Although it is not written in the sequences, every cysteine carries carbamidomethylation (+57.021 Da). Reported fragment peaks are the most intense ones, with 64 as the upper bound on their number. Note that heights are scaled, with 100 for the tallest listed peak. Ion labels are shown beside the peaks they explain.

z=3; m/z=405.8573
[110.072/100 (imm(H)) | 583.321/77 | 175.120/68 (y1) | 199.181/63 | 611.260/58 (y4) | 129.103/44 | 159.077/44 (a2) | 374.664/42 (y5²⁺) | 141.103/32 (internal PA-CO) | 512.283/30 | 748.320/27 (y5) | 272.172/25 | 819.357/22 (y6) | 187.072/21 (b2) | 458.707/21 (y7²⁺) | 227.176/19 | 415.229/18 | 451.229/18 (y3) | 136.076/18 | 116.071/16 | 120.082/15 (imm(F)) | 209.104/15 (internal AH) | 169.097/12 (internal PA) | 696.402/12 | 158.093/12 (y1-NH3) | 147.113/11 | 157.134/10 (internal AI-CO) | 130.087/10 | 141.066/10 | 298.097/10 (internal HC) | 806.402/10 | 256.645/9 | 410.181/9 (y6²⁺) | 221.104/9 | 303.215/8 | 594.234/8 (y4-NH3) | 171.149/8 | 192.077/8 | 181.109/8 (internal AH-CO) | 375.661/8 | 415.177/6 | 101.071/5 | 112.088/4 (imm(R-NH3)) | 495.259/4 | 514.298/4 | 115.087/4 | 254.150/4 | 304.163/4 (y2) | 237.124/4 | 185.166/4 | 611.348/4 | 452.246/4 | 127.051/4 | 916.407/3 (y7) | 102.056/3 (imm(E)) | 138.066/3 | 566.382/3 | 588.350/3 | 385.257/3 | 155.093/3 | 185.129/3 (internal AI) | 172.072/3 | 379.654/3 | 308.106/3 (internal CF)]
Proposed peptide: DAIPAHCFER
Chance of being right: 99%
Mods: only the fixed ones; Molecular formula: C52H78N16O16S; Backbone bonds with an ion: 8 of 9; Source protein: Delta-12 fatty acid desaturase (ods, Q7S463); Species: Neurospora crassa; Observed mass: 1214.550 Da

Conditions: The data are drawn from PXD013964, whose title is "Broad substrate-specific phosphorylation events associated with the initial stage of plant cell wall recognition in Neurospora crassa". Origin (species): Neurospora crassa. Sample conditions: strain: FGSC 2489; genotype: wild type; medium: Vogel's salts, pre-grown on 2% sucrose; treatment: cellobiose; dose: 0.5%; time: 2 minute. The peptides result from digestion with trypsin. Measured on Q Exactive.